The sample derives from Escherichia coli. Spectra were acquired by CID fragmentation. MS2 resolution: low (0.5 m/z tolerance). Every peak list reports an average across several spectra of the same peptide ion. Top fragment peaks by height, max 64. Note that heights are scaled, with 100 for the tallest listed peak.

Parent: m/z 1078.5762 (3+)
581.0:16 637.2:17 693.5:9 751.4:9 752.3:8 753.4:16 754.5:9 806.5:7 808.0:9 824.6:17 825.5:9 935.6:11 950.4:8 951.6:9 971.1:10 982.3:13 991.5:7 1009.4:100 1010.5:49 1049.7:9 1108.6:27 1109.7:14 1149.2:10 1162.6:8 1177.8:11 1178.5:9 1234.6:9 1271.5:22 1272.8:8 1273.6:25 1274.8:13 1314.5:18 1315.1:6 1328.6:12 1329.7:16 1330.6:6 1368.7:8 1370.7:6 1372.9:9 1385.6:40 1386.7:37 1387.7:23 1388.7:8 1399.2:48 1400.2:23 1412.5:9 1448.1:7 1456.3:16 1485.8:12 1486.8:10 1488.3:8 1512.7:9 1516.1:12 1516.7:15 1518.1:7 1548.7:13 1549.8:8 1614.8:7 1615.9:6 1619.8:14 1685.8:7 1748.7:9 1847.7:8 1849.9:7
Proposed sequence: LPIIGIC[Carbamidomethyl]LGHQAIVEAYGGYVGQAGEILHGK
Match probability: 99%
Formula: C147H233N39O41S; Cleavages seen: 19 of 30; Stretches of unproven order: L1-P2, H10-A12, I13-V14, G22-A24, G25-H29, G30-K31
Fragment annotation: {"1009.4": "y10", "1010.5": "y10 isotope", "1399.2": "y27 2+", "1385.6": "y14", "1108.6": "y11", "1273.6": "b12", "1271.5": "y12", "1314.5": "y25 2+", "637.2": "b12 2+", "753.4": "y7", "1619.8": "y16", "1109.7": "y11 isotope", "1548.7": "y15", "982.3": "b19 2+", "1485.8": "b14", "1516.1": "b29 2+", "1328.6": "y13", "1177.8": "y23 2+", "1149.2": "y22 2+", "971.1": "y28 3+", "1486.8": "b14 isotope", "754.5": "y7 isotope", "808.0": "b15 2+", "1234.6": "y24 2+", "1512.7": "y29 2+", "693.5": "y14 2+", "1748.7": "y17", "1549.8": "y15 isotope", "806.5": "y8-H2O", "991.5": "y10-H2O", "1614.8": "b15", "1685.8": "b16", "1370.7": "y26 2+", "1615.9": "b15 isotope"}